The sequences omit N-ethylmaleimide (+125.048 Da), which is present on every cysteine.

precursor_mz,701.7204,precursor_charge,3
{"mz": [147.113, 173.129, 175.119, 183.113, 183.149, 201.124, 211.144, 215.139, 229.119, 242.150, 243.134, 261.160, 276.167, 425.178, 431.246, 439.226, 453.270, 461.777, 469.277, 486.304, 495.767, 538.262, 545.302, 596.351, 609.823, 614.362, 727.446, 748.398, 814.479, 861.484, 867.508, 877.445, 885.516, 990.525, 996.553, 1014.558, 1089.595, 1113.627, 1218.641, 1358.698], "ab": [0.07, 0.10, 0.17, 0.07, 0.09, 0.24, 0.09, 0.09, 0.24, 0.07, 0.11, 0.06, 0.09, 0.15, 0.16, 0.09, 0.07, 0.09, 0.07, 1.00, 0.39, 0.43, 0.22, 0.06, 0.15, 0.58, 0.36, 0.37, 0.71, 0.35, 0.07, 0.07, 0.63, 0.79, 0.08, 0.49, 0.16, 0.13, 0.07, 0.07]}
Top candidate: SAHELPLLEVEASLQPITR (0.99)
Mods: none; Chemical formula: C93H155N25O30; Precursor error: +1.0 ppm; Intensity explained: 96%; Source protein: Obelus (obe, Q9VF56); Organism: Drosophila melanogaster; Neutral mass: 2102.139 Da; Stretches of unproven order: S1-E4, P6-L7, P16-I17
Ion assignments:
486.304	y4
990.525	b9
814.479	y7
885.516	y8
614.362	y5
1014.558	y9
538.262	b5
495.767	b9²⁺
748.398	b7
727.446	y6
861.484	b8
201.124	internal-SL
229.119	internal-EV
545.302	b10²⁺
175.119	y1
431.246	b8²⁺
1089.595	b10
609.823	b11²⁺
425.178	b4
1113.627	y10
243.134	internal-EL
173.129	internal-SL-CO
215.139	internal-IT
211.144	internal-LP
183.149	internal-LP-CO
276.167	y2
996.553	y9-H2O
1358.698	b13-H2O
469.277	y4-NH3
1218.641	b11
242.150	internal-LQ
453.270	internal-ELPL
183.113	internal-SL-H2O
867.508	y8-H2O
596.351	y5-H2O

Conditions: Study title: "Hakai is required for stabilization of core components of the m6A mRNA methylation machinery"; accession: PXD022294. The sample was obtained from Drosophila melanogaster. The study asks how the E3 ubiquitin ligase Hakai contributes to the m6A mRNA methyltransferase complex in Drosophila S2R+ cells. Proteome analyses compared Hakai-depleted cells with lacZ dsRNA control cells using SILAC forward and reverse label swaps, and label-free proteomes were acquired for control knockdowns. Experimental condition: strain: S2R+; material: cells; genotype: control knockdown (lacZ dsRNA). Protease used: trypsin. Fragmentation by HCD; spectra measured on Q Exactive Plus.